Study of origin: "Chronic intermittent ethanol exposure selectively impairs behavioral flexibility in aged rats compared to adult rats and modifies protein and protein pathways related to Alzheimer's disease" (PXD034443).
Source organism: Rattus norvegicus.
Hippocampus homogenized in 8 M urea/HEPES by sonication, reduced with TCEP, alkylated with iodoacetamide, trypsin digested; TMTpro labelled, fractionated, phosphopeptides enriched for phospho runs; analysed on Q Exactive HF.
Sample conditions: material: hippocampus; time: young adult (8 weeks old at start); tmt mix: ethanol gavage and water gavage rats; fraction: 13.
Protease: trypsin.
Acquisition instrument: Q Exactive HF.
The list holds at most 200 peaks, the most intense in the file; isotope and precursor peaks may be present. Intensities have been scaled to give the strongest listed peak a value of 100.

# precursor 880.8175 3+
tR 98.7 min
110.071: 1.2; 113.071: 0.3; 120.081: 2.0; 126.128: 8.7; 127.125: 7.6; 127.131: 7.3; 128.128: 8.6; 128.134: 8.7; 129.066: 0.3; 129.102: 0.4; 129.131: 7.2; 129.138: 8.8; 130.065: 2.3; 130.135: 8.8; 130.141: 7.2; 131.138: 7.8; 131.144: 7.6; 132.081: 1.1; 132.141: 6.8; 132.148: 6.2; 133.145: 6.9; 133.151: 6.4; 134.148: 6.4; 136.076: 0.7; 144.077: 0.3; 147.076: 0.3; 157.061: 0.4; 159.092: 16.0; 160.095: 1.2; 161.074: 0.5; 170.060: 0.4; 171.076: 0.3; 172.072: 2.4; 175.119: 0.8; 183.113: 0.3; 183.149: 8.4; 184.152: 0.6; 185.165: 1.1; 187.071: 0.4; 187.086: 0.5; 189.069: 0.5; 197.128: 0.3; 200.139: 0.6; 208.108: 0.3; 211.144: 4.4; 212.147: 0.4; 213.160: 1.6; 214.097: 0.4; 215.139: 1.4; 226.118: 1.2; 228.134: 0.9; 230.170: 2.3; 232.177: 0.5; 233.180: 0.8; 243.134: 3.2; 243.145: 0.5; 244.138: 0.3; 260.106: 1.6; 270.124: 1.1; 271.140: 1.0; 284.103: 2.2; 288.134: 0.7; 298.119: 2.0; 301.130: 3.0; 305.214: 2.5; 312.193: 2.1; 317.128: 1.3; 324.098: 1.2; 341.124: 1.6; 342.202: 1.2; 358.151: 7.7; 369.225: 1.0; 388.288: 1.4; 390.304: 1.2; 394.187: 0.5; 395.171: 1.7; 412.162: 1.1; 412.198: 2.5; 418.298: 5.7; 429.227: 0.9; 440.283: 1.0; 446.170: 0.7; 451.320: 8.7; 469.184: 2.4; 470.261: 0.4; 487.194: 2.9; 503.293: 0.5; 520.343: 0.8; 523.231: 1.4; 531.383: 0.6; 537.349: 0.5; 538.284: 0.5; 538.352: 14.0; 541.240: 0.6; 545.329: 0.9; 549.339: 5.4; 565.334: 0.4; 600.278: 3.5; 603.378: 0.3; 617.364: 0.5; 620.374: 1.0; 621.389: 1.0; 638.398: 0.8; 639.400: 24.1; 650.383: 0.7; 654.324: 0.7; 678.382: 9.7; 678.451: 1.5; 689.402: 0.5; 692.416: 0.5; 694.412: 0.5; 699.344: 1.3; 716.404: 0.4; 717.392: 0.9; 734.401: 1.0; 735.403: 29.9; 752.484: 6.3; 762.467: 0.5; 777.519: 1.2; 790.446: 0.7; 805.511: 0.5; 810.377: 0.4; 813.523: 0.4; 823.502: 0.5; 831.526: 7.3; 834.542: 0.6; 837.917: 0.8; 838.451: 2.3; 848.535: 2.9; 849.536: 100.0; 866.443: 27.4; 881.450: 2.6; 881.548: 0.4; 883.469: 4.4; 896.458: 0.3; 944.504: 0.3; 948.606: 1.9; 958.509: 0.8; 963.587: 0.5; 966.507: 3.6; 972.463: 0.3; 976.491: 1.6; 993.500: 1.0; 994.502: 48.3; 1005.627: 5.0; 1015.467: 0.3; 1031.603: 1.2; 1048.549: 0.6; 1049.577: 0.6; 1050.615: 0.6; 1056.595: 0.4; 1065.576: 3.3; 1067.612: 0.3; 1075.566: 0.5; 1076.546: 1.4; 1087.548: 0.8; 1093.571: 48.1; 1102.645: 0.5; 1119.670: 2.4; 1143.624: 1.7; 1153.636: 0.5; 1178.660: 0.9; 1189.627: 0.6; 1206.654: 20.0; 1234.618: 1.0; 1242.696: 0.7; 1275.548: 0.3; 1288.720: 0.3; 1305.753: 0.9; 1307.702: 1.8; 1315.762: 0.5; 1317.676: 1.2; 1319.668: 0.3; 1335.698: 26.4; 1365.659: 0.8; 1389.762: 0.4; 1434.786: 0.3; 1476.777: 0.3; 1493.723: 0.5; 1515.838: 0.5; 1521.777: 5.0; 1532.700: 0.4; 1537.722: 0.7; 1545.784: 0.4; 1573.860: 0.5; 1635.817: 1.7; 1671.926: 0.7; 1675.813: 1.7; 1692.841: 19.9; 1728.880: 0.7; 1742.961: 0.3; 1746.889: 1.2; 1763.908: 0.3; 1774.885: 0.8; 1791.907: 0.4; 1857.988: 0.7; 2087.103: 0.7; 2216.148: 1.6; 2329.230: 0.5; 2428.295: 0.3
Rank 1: [TMTpro]-LMEGMQVLEWNGVPLTSK[TMTpro]
Match probability: 0.99
Not ruled out: n/a
Monoisotopic mass: 2639.4312 Da
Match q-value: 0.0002
Taxon: Rattus norvegicus
Observed mass: 2639.431 Da
Fragment matches:
126.128 → tag reporter
127.125 → tag reporter
127.131 → tag reporter
128.128 → tag reporter
128.134 → tag reporter
129.131 → tag reporter
129.138 → tag reporter
130.135 → tag reporter
130.141 → tag reporter
131.138 → tag reporter
131.144 → tag reporter
132.141 → tag reporter
132.148 → tag reporter
133.145 → tag reporter
133.151 → tag reporter
134.148 → tag reporter
144.077 → internal-NG-CO
159.092 → Imm-W
160.095 → Imm-W M+1
161.074 → internal-GM-CO
172.072 → internal-NG
183.149 → internal-PL-CO
184.152 → internal-PL-CO M+1
185.165 → internal-VL-CO
187.071 → internal-EG
189.069 → internal-GM
197.128 → internal-VP
200.139 → internal-QV-CO
211.144 → internal-PL
212.147 → internal-PL M+1
213.160 → internal-VL
215.139 → internal-LT
228.134 → internal-QV
243.134 → internal-LE
244.138 → internal-LE M+1
260.106 → internal-MQ
271.140 → internal-NGV
301.130 → internal-WN
305.214 → intact tag
312.193 → internal-PLT
317.128 → internal-GMQ
342.202 → internal-VLE
358.151 → internal-WNG
390.304 → a1
418.298 → b1
446.170 → internal-EGMQ
451.320 → y1
470.261 → internal-QVLE
487.194 → internal-EWNG
520.343 → y2-H2O
538.352 → y2
549.339 → b2
621.389 → y3-H2O
639.400 → y3
650.383 → a3
678.382 → b3
717.392 → b4-H2O
735.403 → b4
752.484 → y4
831.526 → y5-H2O
838.451 → a5
849.536 → y5
866.443 → b5
948.606 → y6
966.507 → a6
976.491 → b6-H2O
994.502 → b6
1005.627 → y7
1065.576 → a7
1075.566 → b7-H2O
1076.546 → b7-NH3
1093.571 → b7
1102.645 → y8-NH3
1119.670 → y8
1178.660 → a8
1189.627 → b8-NH3
1206.654 → b8
1288.720 → y9-NH3
1305.753 → y9
1307.702 → a9
1317.676 → b9-H2O
1335.698 → b9
1434.786 → y10
1521.777 → b10
1635.817 → b11
1675.813 → b12-NH3
1692.841 → b12
1763.908 → a13
1774.885 → b13-NH3
1791.907 → b13